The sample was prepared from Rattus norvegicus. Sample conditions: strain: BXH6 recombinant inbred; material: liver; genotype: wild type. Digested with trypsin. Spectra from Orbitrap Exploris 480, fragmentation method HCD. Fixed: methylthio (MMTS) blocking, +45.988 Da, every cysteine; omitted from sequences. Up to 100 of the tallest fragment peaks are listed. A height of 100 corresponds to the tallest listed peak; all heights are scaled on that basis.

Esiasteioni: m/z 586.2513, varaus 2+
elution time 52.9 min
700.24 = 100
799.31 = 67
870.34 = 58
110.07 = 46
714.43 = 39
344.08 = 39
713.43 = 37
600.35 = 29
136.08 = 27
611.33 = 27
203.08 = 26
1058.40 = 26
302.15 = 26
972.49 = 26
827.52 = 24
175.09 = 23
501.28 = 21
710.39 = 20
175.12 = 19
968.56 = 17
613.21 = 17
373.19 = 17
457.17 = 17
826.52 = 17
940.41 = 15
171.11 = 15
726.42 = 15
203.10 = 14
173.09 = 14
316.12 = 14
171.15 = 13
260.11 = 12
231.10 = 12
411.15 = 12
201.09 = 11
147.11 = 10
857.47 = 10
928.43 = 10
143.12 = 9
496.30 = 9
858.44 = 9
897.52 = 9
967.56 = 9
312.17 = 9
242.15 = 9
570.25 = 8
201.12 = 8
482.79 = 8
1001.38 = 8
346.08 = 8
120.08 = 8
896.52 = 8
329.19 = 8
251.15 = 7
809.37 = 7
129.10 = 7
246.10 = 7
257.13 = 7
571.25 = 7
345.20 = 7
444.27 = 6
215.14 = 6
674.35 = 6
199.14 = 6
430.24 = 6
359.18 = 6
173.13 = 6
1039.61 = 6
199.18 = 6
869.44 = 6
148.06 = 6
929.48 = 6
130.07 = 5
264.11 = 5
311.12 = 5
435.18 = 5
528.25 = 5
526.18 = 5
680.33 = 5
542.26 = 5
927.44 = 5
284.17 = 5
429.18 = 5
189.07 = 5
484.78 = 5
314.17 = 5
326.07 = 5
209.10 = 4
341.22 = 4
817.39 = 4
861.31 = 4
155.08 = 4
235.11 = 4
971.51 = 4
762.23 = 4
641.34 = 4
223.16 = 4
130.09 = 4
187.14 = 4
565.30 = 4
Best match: LGMAVSSDSCR (prob. 99%)
Modified residues: only the fixed ones | Theoretical neutral mass: 1170.4832 Da | Matched intensity: 30% | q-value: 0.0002 | Source protein: COMM domain-containing protein 6 (Commd6, D4A8E7) | Location: 49-59 | Organism: Rattus norvegicus | Precursor neutral mass: 1170.488 Da | Stretches of unproven order: S9-C10
Marked peaks:
mz,ion
143.12,a2
171.11,b2
175.12,y1
260.11,GMA internal
302.15,b3
359.18,GMAV internal
373.19,b4
411.15,y3
526.18,y4
613.21,y5
700.24,y6
799.31,y7
870.34,y8
1001.38,y9
1058.40,y10
Likely interfering peptide: GCHLLVATPGR, charge 2, m/z 585.30; its peaks: y3 329.19, b3 344.08, y4 430.24, b4 457.17, y5 501.28, b5 570.25, y6 600.35, y7 713.43, y8 826.52